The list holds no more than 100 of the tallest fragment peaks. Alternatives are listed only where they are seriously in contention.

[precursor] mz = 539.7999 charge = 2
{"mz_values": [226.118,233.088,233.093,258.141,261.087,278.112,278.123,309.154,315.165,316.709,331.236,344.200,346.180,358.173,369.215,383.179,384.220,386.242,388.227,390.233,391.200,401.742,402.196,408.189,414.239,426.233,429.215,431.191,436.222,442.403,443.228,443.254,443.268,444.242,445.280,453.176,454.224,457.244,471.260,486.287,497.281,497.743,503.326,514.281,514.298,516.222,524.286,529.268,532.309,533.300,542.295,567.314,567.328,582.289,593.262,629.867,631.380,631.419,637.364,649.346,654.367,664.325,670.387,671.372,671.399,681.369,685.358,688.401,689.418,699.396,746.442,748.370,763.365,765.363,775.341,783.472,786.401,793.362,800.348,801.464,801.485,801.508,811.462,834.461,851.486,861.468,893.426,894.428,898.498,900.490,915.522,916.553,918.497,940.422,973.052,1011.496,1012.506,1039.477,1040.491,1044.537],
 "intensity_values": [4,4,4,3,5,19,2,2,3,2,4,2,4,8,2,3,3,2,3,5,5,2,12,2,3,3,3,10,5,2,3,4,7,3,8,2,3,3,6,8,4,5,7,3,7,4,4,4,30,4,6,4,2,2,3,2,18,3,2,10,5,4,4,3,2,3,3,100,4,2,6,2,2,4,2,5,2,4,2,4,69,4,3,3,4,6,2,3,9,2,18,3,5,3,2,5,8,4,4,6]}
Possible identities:
- YNLGVSNLAK - 99%
Modifications: none; Calculated mass: 1077.5819 Da; Mass error: +3.1 ppm; Share of listed intensity explained: 54%; Stretches of unproven order: L8-K10
Fragment matches:
- 258.141: y5-NH3++
- 261.087: b2-NH3
- 278.112: b2
- 315.165: internal SNL
- 331.236: y3
- 358.173: internal GVSN
- 391.200: b3
- 414.239: internal VSNL
- 431.191: b4-NH3
- 445.280: y4
- 514.298: y5-H2O
- 529.268: b5-H2O
- 532.309: y5
- 631.380: y6
- 670.387: y7-H2O
- 671.372: y7-NH3
- 688.401: y7
- 748.370: b7
- 783.472: y8-H2O
- 801.485: y8
- 898.498: y9-NH3
- 915.522: y9

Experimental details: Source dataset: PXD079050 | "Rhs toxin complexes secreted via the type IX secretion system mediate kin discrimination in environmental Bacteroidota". Sample source (organism): Chryseobacterium nematophagum. Sample conditions: material: culture supernatant (secreted proteins); genotype: wild type; time: overnight culture; extract: TCA precipitation. Cleaved with trypsin. The experiment used timsTOF HT as its mass spectrometer.